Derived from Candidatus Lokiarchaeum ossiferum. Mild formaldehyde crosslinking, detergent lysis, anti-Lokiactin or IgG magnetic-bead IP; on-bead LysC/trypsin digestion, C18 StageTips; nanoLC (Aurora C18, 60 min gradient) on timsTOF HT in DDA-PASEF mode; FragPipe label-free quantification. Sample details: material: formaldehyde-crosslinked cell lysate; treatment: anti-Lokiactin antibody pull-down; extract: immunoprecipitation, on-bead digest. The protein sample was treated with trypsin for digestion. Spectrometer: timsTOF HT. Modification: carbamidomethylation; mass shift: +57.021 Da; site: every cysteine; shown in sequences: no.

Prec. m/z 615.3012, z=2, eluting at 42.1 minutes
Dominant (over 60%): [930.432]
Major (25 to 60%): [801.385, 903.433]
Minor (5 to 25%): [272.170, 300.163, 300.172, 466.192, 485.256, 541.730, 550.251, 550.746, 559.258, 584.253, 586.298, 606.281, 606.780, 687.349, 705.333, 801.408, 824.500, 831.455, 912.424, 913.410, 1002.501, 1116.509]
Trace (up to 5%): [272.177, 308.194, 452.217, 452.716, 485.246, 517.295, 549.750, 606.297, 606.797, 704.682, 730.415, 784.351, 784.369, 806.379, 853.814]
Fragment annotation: y3 at 485.246 | y4 at 586.298 | y5 at 687.349 | y6 at 801.385 | y7 at 930.432 | y8 at 1116.509 | b2 at 300.172 | y6-NH3 at 784.369 | y7-H2O at 912.424 | y7-NH3 at 913.410 | y8-H2O^2+ at 549.750 | y8-NH3^2+ at 550.251 | a2 at 272.177 | p-H2O^2+ at 606.297 | p-NH3^2+ at 606.780 | p-H2O^2+ M+1 at 606.797
Ranked matches:
1. LWENTTYFR | 99%
Mods: none
Matched intensity: 59%
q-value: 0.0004
Protein: 2-amino-3-ketobutyrate coenzyme A ligase (NEF87_000165, A0ABY6HKG1)
Order taken from the database: Y7-R9